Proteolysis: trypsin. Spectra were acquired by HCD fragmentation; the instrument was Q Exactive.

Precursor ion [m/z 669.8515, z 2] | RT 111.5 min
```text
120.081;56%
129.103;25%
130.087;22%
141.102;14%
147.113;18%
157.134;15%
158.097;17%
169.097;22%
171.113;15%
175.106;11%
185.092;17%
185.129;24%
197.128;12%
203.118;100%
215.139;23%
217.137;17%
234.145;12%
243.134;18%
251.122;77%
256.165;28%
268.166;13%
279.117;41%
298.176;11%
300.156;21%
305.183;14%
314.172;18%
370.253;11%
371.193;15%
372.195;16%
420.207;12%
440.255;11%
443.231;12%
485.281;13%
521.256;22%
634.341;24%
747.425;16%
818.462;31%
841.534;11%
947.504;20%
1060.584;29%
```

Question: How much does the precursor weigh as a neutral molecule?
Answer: With 1.00728 as the proton mass, (m/z − 1.00728) × 2 = 1337.688 Da.

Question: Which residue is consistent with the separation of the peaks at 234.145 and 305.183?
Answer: Between the peaks lies a gap of 71.038, matching alanine (A), for which the residue mass is 71.037.

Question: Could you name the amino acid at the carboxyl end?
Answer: The residue is lysine (K).

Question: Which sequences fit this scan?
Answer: FMLEALLTDASK
Probability: 0.99
Also possible: none found

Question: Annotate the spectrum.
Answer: immonium F 120.081, y1-H2O 129.103, y1-NH3 130.087, y1 147.113, int(AL-CO) 157.134, int(AL) 185.129, int(LT-H2O) 197.128, int(LT) 215.139, y2 234.145, int(LE) 243.134, a2 251.122, b2 279.117, y3 305.183, int(LEA) 314.172, y4 420.207, y5 521.256, y6 634.341, y7 747.425, y9 947.504, y10 1060.584

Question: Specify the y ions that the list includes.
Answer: y1, y2, y3, y4, y5, y6, y7, y9 and y10.

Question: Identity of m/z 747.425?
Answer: What appears at m/z 747.425 is y7, namely the last 7 residues (LLTDASK), charge 1+.